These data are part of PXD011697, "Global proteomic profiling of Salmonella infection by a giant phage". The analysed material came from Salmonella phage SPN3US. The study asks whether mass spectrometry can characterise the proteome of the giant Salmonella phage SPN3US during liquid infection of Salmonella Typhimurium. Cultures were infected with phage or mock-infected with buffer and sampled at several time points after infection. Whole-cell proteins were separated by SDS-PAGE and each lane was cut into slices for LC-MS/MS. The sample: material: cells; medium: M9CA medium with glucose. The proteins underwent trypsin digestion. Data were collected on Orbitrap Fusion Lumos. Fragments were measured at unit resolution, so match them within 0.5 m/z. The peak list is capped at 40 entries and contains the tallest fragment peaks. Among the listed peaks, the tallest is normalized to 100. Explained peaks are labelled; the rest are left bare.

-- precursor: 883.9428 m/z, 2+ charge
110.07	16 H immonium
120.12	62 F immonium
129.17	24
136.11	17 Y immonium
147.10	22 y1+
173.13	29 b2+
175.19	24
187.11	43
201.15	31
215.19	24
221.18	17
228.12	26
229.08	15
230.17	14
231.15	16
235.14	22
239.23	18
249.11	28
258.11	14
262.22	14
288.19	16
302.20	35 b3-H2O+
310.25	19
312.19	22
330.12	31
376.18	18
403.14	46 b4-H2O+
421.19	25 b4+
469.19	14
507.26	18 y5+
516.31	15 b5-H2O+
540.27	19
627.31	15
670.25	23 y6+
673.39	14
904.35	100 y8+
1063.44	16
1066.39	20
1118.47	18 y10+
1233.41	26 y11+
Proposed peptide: ATFTIDTLPHYAASMK, high
Formula: C80H123N19O24S
Share of listed intensity explained: 46%
Backbone bonds with an ion: 8 of 15
Protein match: Putative radical SAM superfamily protein 1 (SPN3US_0163, G5DEQ6)
Location: 173-188